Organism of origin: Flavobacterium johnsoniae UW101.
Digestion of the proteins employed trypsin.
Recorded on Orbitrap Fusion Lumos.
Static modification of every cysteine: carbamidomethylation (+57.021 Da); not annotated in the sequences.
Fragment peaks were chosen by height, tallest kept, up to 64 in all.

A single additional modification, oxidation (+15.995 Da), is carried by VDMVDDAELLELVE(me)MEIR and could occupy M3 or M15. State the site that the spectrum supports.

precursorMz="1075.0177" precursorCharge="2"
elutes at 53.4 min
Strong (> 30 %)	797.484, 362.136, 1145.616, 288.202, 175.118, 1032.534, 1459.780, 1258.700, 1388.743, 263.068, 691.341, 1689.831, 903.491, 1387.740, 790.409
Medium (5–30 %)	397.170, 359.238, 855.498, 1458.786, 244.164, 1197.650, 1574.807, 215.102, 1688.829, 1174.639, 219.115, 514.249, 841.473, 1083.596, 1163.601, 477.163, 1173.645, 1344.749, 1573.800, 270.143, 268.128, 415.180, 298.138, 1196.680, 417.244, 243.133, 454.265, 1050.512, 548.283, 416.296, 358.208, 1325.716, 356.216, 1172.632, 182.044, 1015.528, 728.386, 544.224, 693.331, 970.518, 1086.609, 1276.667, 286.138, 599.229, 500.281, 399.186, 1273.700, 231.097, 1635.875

The signal assigned to b_3 at 362.136, y_8 at 1032.534 and y_9 at 1145.616 is compatible with M3 and not with M15. The location is M3: VDM(ox)VDDAELLELVE(me)MEIR.

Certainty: high
Identified fragments: 175.12 is y_1, 215.10 is b_2, 243.13 is internal EL, 263.07 is internal DM(ox), 288.20 is y_2, 298.14 is b_3-CH4SO, 356.22 is internal ELL, 362.14 is b_3, 417.24 is y_3, 477.16 is internal DM(ox)VD, 548.28 is y_4, 691.34 is y_5, 790.41 is y_6, 903.49 is y_7, 1032.53 is y_8, 1145.62 is y_9, 1258.70 is y_10, 1387.74 is y_11, 1388.74 is y_11 isotope, 1458.79 is y_12, 1573.80 is y_13, 1574.81 is y_13 isotope, 1688.83 is y_14